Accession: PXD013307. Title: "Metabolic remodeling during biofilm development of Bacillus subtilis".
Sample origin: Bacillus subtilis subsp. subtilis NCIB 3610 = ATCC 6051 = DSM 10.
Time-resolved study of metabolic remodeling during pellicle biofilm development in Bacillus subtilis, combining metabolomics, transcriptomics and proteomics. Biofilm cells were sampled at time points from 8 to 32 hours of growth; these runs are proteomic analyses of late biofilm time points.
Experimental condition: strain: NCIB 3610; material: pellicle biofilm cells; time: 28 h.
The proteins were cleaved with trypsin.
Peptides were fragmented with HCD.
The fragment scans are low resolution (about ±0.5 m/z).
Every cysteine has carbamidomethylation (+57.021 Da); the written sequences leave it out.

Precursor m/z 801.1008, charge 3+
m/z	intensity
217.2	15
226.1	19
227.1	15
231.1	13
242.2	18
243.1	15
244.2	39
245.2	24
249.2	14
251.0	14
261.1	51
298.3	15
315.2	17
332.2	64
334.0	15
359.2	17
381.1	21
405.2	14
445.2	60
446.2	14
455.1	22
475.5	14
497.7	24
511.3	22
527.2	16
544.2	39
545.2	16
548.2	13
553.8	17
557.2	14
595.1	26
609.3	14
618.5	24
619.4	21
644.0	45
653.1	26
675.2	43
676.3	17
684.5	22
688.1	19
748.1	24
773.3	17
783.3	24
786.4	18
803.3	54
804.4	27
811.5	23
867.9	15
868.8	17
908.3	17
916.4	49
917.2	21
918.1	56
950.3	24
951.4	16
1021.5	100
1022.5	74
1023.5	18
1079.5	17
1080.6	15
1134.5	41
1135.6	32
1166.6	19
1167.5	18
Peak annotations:
261.1: y_2
298.3: b_3
332.2: y_3
445.2: y_4
446.2: y_4 isotope
511.3: b_10^2
544.2: y_5
545.2: y_5 isotope
548.2: b_5
609.3: b_12-18^2
618.5: b_12^2
675.2: y_6
676.3: y_6 isotope
803.3: y_7
804.4: y_7 isotope
916.4: y_8
1021.5: b_10
1022.5: b_10 isotope
1079.5: y_9
1080.6: y_9 isotope
1134.5: b_11
1135.6: b_11 isotope
1166.6: y_10
First choice: ILALHAESDAITSYLQMVLANK
Reliability: 0.99
Elemental formula: C107H177N27O33S
Monoisotopic mass: 2400.2723 Da
Intensity explained: 49%
Protein: Allantoinase (allB, O32137)
Location: 179-200
Neutral mass: 2400.281 Da
Residues whose order the peaks leave open: I1-A3, L4-H5, A6-A10, N21-K22